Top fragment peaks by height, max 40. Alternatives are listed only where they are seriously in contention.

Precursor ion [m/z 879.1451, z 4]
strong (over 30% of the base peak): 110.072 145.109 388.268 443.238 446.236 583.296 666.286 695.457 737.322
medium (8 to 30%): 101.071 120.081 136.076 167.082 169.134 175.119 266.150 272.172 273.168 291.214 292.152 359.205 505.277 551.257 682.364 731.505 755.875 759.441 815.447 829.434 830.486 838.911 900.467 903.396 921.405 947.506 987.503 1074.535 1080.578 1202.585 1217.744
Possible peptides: {"(itraq4)-QYDDAPSVPRGPT(ph)PS(ph)PVNEQSSAFVHSSPR": 0.90, "(itraq4)-QYDDAPS(ph)VPRGPTPS(ph)PVNEQSSAFVHSSPR": 0.05}
Too few site-determining ions to place the modification firmly.
Elemental formula: C142[13C]3H223N42[15N]O55P2 | Theoretical neutral mass: 3512.5521 Da | Share of listed intensity explained: 56% | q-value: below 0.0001 | Protein's organism: Mus musculus
Identified fragments (top candidate): 175.12 (y1 +R), 272.17 (y2 +P), 359.21 (y3 +S), 446.24 (y4 +S), 583.30 (y5 +H), 292.15 (y5++), 682.36 (y6 +V), 829.43 (y7 +F), 900.47 (y8 +A), 987.50 (y9 +S), 1074.54 (y10 +S), 1202.59 (y11 +Q), 273.17 (b1 +(itraq4)-Q), 551.26 (b3 +YD), 666.29 (b4 +D), 737.32 (b5 +A), 921.41 (b7 +PS), 903.40 (b7-H2O), 755.88 (b13-H3PO4++), 101.07 (Q immonium), 110.07 (H immonium), 120.08 (F immonium), 136.08 (Y immonium), 145.11 (intact tag)

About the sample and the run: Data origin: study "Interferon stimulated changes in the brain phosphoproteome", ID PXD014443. Species sampled: Mus musculus. Experimental condition: material: primary astrocytes; extract: singly phosphorylated peptides; fraction: 2. Proteins were subjected to digestion with trypsin. These spectra were measured on Q Exactive.